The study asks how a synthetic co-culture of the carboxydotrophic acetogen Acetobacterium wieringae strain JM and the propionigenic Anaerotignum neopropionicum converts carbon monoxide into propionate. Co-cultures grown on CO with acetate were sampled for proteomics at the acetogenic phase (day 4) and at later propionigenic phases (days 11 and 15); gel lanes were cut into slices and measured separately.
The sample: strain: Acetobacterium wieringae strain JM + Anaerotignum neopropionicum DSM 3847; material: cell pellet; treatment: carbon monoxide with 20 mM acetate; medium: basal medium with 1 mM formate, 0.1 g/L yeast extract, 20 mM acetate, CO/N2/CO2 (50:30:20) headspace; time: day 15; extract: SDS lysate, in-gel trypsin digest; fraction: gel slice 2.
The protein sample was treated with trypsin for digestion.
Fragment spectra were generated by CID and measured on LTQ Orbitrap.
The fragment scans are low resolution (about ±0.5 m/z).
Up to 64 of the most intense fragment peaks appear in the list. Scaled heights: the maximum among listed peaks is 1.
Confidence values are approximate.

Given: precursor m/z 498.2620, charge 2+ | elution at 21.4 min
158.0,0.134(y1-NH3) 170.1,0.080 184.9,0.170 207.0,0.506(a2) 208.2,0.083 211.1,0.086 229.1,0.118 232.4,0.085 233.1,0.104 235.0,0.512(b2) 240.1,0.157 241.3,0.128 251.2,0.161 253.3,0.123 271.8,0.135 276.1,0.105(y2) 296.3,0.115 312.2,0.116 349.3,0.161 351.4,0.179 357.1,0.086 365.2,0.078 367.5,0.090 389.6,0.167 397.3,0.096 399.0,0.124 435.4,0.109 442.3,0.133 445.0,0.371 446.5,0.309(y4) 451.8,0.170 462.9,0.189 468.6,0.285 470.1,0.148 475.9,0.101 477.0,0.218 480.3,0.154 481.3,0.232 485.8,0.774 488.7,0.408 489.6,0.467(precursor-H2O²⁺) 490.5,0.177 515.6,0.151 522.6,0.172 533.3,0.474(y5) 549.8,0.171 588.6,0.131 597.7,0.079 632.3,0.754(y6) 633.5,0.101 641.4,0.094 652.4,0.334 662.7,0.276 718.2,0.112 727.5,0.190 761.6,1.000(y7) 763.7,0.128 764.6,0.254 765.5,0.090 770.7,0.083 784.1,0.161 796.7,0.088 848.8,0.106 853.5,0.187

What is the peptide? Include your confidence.
AYEVSGLTR, probability 99%

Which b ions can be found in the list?
b2.

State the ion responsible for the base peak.
That peak, m/z 761.6, is y7: the last 7 residues (EVSGLTR), charge 1+.

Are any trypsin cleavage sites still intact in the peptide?
It has none.

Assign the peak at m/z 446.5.
The ion observed at m/z 446.5 is y4. It represents the last 4 residues (GLTR), charge 1+.